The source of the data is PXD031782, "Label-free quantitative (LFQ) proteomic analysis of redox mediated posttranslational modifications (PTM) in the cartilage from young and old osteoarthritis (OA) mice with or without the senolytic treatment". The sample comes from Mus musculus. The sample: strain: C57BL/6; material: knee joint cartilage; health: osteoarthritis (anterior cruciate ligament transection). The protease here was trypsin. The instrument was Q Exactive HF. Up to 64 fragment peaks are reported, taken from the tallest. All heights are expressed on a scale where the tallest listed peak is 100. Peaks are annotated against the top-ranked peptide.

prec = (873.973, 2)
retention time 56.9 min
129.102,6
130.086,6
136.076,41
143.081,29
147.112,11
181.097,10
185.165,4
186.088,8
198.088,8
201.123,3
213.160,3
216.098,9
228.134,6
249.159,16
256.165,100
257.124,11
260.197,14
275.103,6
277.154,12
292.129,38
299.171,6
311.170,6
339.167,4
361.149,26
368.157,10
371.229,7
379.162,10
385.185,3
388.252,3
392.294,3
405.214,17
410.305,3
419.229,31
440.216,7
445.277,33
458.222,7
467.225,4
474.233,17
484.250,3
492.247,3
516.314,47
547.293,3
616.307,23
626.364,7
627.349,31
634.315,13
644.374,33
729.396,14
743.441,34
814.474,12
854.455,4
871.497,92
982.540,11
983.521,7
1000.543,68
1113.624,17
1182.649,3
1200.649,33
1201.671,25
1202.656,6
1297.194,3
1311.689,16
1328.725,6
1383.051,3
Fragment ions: 147.112 = y1 | 260.197 = y2 | 388.252 = y3 | 445.277 = y4 | 516.314 = y5 | 644.374 = y6 | 743.441 = y7 | 814.474 = y8 | 871.497 = y9 | 1000.543 = y10 | 1113.624 = y11 | 1200.649 = y12 | 1328.725 = y13 | 143.081 = b1 | 256.165 = b2 | 419.229 = b3 | 547.293 = b4 | 634.315 = b5 | 129.102 = y1-H2O | 130.086 = y1-NH3 | 371.229 = y3-NH3 | 627.349 = y6-NH3 | 982.540 = y10-H2O | 983.521 = y10-NH3 | 1182.649 = y12-H2O | 1311.689 = y13-NH3 | 616.307 = b5-H2O | 729.396 = b6-H2O | 186.088 = int GQ | 198.088 = int QS-H2O | 201.123 = int SL | 216.098 = int QS | 228.134 = int VQ | 249.159 = int IY-CO | 257.124 = int QAG | 277.154 = int IY | 292.129 = int YQ | 299.171 = int AVQ | 361.149 = int YQS-H2O | 379.162 = int YQS | 385.185 = int QAGQ | 405.214 = int IYQ | 458.222 = int QSLE | 492.247 = int IYQS | 136.076 = Y immonium
Best hit: [Carbamyl]-VIYQSLEGAVQAGQLK
Estimated probability: 90%
Modifications: carbamylation on the N-terminus; Formula: C77H127N21O25; Explained intensity: 88%; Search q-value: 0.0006; From protein: Plectin (Plec, Q9QXS1); Organism: Mus musculus; Neutral mass: 1745.931 Da